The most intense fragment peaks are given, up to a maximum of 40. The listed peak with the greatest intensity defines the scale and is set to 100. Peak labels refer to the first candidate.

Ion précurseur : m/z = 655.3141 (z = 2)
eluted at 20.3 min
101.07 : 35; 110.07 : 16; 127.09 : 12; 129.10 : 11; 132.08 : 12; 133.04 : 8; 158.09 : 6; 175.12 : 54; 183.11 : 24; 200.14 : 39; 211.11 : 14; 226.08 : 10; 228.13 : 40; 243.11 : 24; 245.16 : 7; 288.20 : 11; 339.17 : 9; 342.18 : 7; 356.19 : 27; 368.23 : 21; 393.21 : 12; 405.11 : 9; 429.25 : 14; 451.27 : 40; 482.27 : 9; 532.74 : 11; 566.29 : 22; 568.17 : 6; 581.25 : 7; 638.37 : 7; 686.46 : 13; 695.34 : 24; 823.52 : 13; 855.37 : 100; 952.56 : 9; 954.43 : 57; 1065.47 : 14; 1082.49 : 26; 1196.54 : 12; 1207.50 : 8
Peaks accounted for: 101.07: immonium Q | 133.04: immonium C(cam) | 158.09: y1-NH3 | 175.12: y1 | 200.14: a2 | 211.11: b2-NH3 | 228.13: b2 | 243.11: int. NQ | 288.20: y2 | 339.17: b3-NH3 | 342.18: int. NQV | 356.19: b3 | 405.11: int. C[+57.0215]ED | 451.27: y3 | 532.74: y8-H2O++ | 566.29: y4 | 568.17: int. C[+57.0215]EDY | 695.34: y5 | 855.37: y6 | 954.43: y7 | 1065.47: y8-NH3 | 1082.49: y8 | 1196.54: y9
Possible peptides:
1. INQVC[+57.0215]EDYIR - 0.99
Molecular formula: C55H88N16O19S
Theoretical neutral mass: 1308.6132 Da
Explained intensity: 74%
Bonds covered: 9 of 9
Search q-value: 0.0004
Measured neutral mass: 1308.614 Da

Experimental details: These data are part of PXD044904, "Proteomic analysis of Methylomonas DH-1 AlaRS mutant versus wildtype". Taxon: Methylomonas sp. Protein cleavage by trypsin. Mass spectrometer Q Exactive Plus, fragmentation HCD.